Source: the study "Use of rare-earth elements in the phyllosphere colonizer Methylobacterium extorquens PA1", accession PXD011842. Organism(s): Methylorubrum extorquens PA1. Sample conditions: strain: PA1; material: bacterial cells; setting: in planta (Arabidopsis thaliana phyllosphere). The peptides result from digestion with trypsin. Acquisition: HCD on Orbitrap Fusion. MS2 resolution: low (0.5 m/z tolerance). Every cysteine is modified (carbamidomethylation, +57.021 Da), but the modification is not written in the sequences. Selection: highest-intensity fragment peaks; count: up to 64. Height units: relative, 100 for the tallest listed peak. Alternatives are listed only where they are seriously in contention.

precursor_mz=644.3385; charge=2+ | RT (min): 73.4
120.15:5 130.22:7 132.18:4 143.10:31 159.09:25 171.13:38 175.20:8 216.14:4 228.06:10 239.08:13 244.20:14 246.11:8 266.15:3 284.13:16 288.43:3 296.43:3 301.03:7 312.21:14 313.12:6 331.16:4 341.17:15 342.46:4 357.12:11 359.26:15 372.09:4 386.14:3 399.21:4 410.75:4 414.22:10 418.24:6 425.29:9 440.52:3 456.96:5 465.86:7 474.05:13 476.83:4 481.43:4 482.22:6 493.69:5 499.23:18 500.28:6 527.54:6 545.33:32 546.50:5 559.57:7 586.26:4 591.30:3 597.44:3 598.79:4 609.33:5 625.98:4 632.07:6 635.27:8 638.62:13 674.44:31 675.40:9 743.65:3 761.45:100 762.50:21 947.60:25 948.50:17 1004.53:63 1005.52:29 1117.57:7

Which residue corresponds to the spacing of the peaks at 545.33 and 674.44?
The residue matching the gap of 129.11 is glutamate (E), residue mass 129.04.

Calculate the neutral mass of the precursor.
Multiplying (m/z − 1.00728) by 2 gives a neutral mass of 1286.662 Da.

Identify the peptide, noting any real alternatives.
GLLGWSEADLAR (confidence 0.99)

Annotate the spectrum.
175.20 = y1, 246.11 = y2, 359.26 = y3, 545.33 = y5, 674.44 = y6, 761.45 = y7, 947.60 = y8, 1004.53 = y9, 1117.57 = y10, 171.13 = b2, 284.13 = b3, 341.17 = b4, 228.06 = y2-H2O, 266.15 = b3-H2O, 143.10 = a2, 499.23 = a5, 474.05 = y4 or y8++, 635.27 = p-H2O++, 159.09 = imm W, 546.50 = y5 isotope, 675.40 = y6 isotope, 762.50 = y7 isotope, 948.50 = y8 isotope, 1005.52 = y9 isotope

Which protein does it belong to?
Uncharacterized protein (TK0001_5214, A0A1P8QJT1), residues 11 to 22; it is shared, with other genes numbering 1.